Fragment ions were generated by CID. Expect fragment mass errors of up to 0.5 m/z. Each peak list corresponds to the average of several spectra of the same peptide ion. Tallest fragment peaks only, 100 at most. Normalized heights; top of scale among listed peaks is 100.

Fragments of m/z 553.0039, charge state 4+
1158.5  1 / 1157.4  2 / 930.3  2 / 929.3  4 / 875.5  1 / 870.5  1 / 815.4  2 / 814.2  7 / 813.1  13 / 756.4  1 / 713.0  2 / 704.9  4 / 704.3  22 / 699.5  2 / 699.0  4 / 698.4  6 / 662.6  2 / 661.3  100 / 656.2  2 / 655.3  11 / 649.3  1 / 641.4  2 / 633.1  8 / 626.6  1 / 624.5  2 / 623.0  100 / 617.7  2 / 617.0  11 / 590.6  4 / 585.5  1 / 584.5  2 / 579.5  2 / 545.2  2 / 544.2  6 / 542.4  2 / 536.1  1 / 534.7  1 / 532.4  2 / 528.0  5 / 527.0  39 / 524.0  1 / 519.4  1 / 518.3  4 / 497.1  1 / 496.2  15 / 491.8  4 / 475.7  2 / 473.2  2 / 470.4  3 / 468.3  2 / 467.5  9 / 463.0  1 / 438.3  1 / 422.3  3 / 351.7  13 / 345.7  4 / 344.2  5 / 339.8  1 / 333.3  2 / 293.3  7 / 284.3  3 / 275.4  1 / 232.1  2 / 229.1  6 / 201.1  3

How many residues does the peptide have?
19 residues long.

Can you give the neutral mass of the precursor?
Multiplying (m/z − 1.00728) by 4 gives a neutral mass of 2207.986 Da.

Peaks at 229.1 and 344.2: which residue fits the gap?
Difference 115.1, in line with aspartate (D) (residue mass 115.0).

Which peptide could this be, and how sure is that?
VEDPSEKC[Carbamidomethyl]PDVRPDDHTGR [99%]

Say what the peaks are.
201.1 [a2], 229.1 [b2], 293.3 [y5^2], 344.2 [b3], 351.7 [y9^3], 422.3 [y11^3], 470.4 [y4], 527.0 [y9^2], 590.6 [y15^3], 617.0 [y16-H2O^3 or y16-NH3^3], 623.0 [y16^3], 633.1 [y11^2], 655.3 [y17-H2O^3 or y17-NH3^3], 661.3 [y17^3], 813.1 [b14^2], 1157.4 [b10], 1158.5 [b10+i]